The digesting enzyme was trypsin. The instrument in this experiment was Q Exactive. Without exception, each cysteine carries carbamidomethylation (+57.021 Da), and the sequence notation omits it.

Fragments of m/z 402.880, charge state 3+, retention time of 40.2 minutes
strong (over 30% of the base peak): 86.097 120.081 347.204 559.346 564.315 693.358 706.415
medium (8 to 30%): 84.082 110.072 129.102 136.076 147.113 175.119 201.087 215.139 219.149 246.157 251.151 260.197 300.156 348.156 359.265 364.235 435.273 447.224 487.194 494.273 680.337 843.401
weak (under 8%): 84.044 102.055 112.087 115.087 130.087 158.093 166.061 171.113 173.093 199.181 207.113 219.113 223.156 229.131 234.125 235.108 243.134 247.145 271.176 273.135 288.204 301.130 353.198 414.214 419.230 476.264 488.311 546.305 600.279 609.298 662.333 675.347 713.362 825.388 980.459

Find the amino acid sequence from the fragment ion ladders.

The precursor is at m/z 402.880, its charge is 3+, and its neutral mass is 1205.618 Da.

Start at 19.018 (water plus a proton) and follow the y series from the C-terminus:
y1 175.119: +156.101 = R
y2 246.157: +71.038 = A
y3 347.204: +101.047 = T
y4 494.273: +147.069 = F
y5 609.298: +115.025 = D
y6 680.337: +71.039 = A
y7 843.401: +163.064 = Y
y8 980.459: +137.058 = H
Going from the last y ion to the whole peptide (MH+): 226.17 = a mass that would fit L/I + L/I

b series | from N-terminus | start H+ (1.007):
b ion 364.235: +363.228 = an unassigned stretch
b ion 713.362: +349.127 = a mass that would fit W + Y

Sequence with mass gaps: {226.17}HYADFTAR.

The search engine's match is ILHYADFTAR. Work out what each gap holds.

226.17 Da is IL, whose residues add up to 226.168.
Whole peptide: calculated 1205.619 Da, measured 1205.618.

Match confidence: 99%
Fragment matches:
- y1, 175.12
- y2, 246.16
- y3, 347.20
- y4, 494.27
- y5, 609.30
- y6, 680.34
- y7, 843.40
- y8, 980.46
- b3, 364.24
- b6, 713.36
- y1-NH3, 158.09
- y2-NH3, 229.13
- y4-H2O, 476.26
- y6-H2O, 662.33
- y7-H2O, 825.39
- a2, 199.18
- internal TA, 173.09
- internal YA-CO, 207.11
- internal LH-CO, 223.16
- internal YA, 235.11
- internal LH, 251.15
- internal HY-CO, 273.14
- internal HY, 301.13
- internal LHY, 414.21
- internal HYAD, 487.19
- immonium L/I, 86.10
- immonium H, 110.07
- immonium R-NH3, 112.09
- immonium F, 120.08
- immonium Y, 136.08
Probable second peptide in the scan: VFAEVLK/2 at m/z 403.25, with y1 147.11, b2 247.15, y2 260.20, y3 359.27, b4 447.22, y4 488.31, y5 559.35, y6 706.42